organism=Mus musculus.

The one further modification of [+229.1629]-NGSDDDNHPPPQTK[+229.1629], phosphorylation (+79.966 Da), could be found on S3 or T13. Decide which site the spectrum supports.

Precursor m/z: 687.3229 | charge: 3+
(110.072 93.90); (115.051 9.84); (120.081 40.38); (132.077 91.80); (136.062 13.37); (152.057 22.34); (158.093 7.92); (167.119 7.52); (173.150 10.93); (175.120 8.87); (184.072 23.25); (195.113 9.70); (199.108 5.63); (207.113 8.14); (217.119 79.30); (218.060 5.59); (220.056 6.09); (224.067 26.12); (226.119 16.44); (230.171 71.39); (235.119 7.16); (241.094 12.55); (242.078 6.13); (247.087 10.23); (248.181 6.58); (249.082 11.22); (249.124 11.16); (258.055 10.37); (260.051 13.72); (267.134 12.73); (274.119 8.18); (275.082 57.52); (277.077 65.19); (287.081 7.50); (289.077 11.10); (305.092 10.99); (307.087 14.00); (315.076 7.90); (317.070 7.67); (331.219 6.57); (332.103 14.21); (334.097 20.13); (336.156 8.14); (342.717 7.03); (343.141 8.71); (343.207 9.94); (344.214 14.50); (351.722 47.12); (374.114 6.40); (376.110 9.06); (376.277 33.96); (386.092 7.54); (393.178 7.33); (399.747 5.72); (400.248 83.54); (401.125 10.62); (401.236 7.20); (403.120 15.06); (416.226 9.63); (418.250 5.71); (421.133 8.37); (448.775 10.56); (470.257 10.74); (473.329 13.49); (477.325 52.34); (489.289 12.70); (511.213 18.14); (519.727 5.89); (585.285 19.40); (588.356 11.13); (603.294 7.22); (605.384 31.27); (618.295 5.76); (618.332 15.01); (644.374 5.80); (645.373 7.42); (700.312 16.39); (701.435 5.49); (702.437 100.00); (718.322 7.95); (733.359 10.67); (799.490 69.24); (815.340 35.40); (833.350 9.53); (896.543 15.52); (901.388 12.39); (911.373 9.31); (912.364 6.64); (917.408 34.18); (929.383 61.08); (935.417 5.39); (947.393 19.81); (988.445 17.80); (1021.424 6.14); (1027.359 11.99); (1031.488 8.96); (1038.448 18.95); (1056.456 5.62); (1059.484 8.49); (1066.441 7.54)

ion(s): y5++ at 400.248, y4+ at 702.437 and y5+ at 799.490 | fits: S3 | does not fit: T13. Site: S3. Peptide: [+229.1629]-NGS[+79.9663]DDDNHPPPQTK[+229.1629].

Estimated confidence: secure
Marked peaks: Imm-H 110.072; intact tag 230.171; y4-H2O++ 342.717; y4-NH3++ 343.207; b1+ 344.214; y4++ 351.722; y1+ 376.277; y5++ 400.248; b2+ 401.236; y6++ 448.775; b3-H3PO4+ 470.257; y2+ 477.325; b4-H3PO4+ 585.285; y3-NH3+ 588.356; y3+ 605.384; b5-H3PO4+ 700.312; y4+ 702.437; y5+ 799.490; b6-H3PO4+ 815.340; y6+ 896.543; b7-H3PO4+ 929.383; b7+ 1027.359; b8-H3PO4+ 1066.441